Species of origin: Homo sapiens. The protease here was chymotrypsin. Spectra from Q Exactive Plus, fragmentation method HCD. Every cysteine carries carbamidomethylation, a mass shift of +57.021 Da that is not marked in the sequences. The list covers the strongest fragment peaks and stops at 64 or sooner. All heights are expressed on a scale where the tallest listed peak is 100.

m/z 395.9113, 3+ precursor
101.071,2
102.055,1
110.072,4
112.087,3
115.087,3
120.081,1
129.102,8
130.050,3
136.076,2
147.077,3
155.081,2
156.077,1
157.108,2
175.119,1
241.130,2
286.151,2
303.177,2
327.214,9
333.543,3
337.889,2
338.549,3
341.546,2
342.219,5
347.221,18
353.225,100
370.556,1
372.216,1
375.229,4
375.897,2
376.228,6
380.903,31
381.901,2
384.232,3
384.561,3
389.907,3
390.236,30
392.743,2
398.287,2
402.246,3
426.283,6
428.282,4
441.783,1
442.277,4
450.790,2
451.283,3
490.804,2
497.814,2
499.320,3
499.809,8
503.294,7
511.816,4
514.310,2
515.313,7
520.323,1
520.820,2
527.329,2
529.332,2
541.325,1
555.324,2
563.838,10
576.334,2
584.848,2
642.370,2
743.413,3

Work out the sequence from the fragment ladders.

The precursor sits at m/z 395.9113 with charge 3+, so the neutral mass is 1184.712 Da.

y ladder, starting at 19.018 for water plus a proton, read from the C-terminus:
y1 147.077: +128.059 = Q
y2 303.177: +156.100 = R
y3 402.246: +99.069 = V
y4 503.294: +101.048 = T
MH+ exceeds the last y ion by 682.43, corresponding to unidentified residues

b-ion ladder, read starting at the N-terminus, from a single proton (1.007):
b(n) 327.214: +326.207 = unidentified residues
b(n) 426.283: +99.069 = V
b(n) 527.329: +101.046 = T

From b 527.329, y 503.294 and the neutral mass: 156.10 = R

Result: [326.207 Da]VTRTVRQ, incomplete where a mass is shown.

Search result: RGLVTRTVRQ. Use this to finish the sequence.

RGL accounts for the 326.207 gap (calc. 326.207).
Peptide mass: 1184.710 Da (calculated).

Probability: 99%
Interpreted peaks: precursor-NH3+++ = 390.24, b(3) = 327.21, y(4) = 503.29, y(9)++ = 515.31, b(4) = 426.28, b(6)++ = 342.22, b(9)-NH3++ = 511.82, b(8)++ = 442.28, y(6)-NH3 = 743.41, y(3) = 402.25, precursor-H2O+++ = 389.91, y(1) = 147.08, Imm-R-NH3 = 112.09, b(7)-NH3++ = 384.23, y(1)-NH3 = 130.05, a(4) = 398.29, b(7)++ = 392.74, y(5)-NH3 = 642.37, b(5) = 527.33, y(2) = 303.18, Imm-Q = 101.07, y(2)-NH3 = 286.15, b(9)++ isotope = 520.82, b(9)++ = 520.32